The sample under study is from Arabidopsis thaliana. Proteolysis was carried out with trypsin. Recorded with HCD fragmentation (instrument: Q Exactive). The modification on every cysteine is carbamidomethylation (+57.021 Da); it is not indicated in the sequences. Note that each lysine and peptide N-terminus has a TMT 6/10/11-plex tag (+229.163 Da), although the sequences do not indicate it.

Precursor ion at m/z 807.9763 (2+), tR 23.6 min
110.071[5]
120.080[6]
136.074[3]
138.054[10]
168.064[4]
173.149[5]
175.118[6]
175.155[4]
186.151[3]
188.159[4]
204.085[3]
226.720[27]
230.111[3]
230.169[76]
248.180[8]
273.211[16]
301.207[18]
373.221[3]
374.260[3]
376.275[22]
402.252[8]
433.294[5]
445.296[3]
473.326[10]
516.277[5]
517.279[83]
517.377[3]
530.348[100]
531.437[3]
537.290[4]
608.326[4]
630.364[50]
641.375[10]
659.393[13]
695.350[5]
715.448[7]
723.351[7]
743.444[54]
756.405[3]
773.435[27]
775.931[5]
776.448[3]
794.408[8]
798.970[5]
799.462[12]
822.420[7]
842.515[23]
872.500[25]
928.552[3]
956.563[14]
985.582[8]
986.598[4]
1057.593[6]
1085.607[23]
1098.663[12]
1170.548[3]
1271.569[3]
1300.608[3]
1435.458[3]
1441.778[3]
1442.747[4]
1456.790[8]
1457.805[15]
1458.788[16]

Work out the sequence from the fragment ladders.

The precursor at m/z 807.9763, charge 2+, has a neutral mass of 1613.938 Da.

From the C-terminus, the y series, with water plus one proton (19.018) as its origin:
y1 376.275: +357.257 = K(+229.16)
y2 433.294: +57.019 = G
y3 530.348: +97.054 = P
y4 659.393: +129.045 = E
y5 773.435: +114.042 = N
y6 872.500: +99.065 = V
y7 985.582: +113.082 = L/I
y8 1098.663: +113.081 = L/I
Mass difference, last y ion to MH+: 516.28 = a gap that could be T + W, after taking off the terminal +229.16

b ladder, read from the N-terminal end, beginning with a proton (1.007):
b1 301.207: +300.200 = A with the terminal +229.16
b2 402.252: +101.045 = T
b3 517.279: +115.027 = D
b4 630.364: +113.085 = L/I
b5 743.444: +113.080 = L/I
b6 842.515: +99.071 = V
b7 956.563: +114.048 = N
b8 1085.607: +129.044 = E
From the final b ion to the full peptide (MH+, water subtracted): 511.33 = residues left unassigned

The match is the peptide ATDLIVNEPGK. Its calculated mass is 1613.939 Da. The steps do not tell L from I, so the letters chosen there are not shown by the ladders.

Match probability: 0.99
What each peak is:
y_1 376.28
y_2 433.29
y_3 530.35
y_4 659.39
y_5 773.44
y_6 872.50
y_7 985.58
y_8 1098.66
b_1 301.21
b_2 402.25
b_3 517.28
b_4 630.36
b_5 743.44
b_6 842.52
b_7 956.56
b_8 1085.61
y_4-H2O 641.38
y_5-NH3 756.41
a_1 273.21
a_2 374.26
a_5 715.45
a_7 928.55
a_8 1057.59
p-H2O++ 798.97
p-NH3++ 799.46
cleaved tag 230.17
y_7 isotope 986.60